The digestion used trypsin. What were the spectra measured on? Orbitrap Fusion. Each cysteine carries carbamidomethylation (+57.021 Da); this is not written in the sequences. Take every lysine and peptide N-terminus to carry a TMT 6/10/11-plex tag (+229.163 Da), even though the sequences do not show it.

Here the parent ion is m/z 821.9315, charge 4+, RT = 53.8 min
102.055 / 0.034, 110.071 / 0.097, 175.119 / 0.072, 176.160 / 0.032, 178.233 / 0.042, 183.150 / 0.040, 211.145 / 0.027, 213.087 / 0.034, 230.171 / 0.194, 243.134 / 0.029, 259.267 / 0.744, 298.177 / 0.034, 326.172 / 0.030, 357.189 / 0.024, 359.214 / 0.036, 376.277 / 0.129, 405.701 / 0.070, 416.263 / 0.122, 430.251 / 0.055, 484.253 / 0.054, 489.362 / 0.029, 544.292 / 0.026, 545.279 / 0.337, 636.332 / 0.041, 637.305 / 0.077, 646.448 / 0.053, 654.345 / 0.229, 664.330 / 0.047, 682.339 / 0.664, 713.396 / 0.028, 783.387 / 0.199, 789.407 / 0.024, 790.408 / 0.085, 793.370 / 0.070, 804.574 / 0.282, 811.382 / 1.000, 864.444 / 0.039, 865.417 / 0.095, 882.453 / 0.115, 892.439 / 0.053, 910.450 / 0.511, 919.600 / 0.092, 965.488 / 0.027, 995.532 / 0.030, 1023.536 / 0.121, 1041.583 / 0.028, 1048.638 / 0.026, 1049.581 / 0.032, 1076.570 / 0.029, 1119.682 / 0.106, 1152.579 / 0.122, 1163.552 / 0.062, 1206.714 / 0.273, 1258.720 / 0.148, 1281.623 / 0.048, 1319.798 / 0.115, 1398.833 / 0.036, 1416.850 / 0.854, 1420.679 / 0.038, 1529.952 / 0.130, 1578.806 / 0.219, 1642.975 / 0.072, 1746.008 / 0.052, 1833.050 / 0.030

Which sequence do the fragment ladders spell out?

The precursor sits at m/z 821.9315 with charge 4+, so the neutral mass is 3283.697 Da.

y series, read from the C-terminus, starting from water plus a proton (19.018):
y1 376.277: +357.259 = K(+229.16)
y3 804.574: +428.297 = a gap (could be A + K(+229.16), in either order)
y4 919.600: +115.026 = D
y5 1048.638: +129.038 = E
y6 1119.682: +71.044 = A
y7 1206.714: +87.032 = S
y8 1319.798: +113.084 = L/I
y9 1416.850: +97.052 = P
y(n) 1746.008: +329.158 = an unassigned stretch
y(n) 1833.050: +87.042 = S
Final y -> MH+: 1451.65 = an unassigned stretch

b series | from N-terminus | start H+ (1.007):
b2 430.251: +429.244 = a gap (could be A + E, after taking off the terminal +229.16, in either order)
b3 545.279: +115.028 = a mass that would fit D
b4 682.339: +137.060 = H
b5 811.382: +129.043 = E
b6 910.450: +99.068 = V
b7 1023.536: +113.086 = L/I
b8 1152.579: +129.043 = E
b9 1281.623: +129.044 = E

b 1281.623 plus y 1833.050 differs from the neutral mass plus two protons by 171.04 = an unassigned stretch

The steps fix [429.244 Da][115.028 Da]HEVLEE[171.04 Da]S[329.158 Da]PLSAED[428.297 Da]K, where a mass stands for residues that they leave open. Any L could be I.

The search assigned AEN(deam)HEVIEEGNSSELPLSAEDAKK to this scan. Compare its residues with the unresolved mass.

429.244: (tmt)-AE, 429.243 by calculation
115.028: N(deam), 115.027 by calculation
171.04: GN, 171.064 by calculation
329.158: SEL, 329.159 by calculation
428.297: AK(tmt), 428.295 by calculation
Peptide mass: 3283.703 Da (calculated).

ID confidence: 0.98
Marked peaks:
- 376.277: y1 +K
- 804.574: y3 +AK
- 919.600: y4 +D
- 1048.638: y5 +E
- 1119.682: y6 +A
- 1206.714: y7 +S
- 1319.798: y8 +L
- 1416.850: y9 +P
- 1746.008: y12 +SEL
- 1833.050: y13 +S
- 430.251: b2 +AE
- 545.279: b3 +N(deam)
- 682.339: b4 +H
- 811.382: b5 +E
- 910.450: b6 +V
- 1023.536: b7 +I
- 1152.579: b8 +E
- 1281.623: b9 +E
- 1398.833: y9-H2O
- 664.330: b4-H2O
- 793.370: b5-H2O
- 892.439: b6-H2O
- 654.345: a4
- 783.387: a5
- 882.453: a6
- 183.150: internal LP-CO
- 211.145: internal LP
- 243.134: internal IE
- 298.177: internal PLS
- 102.055: E immonium
- 110.071: H immonium
- 230.171: cleaved tag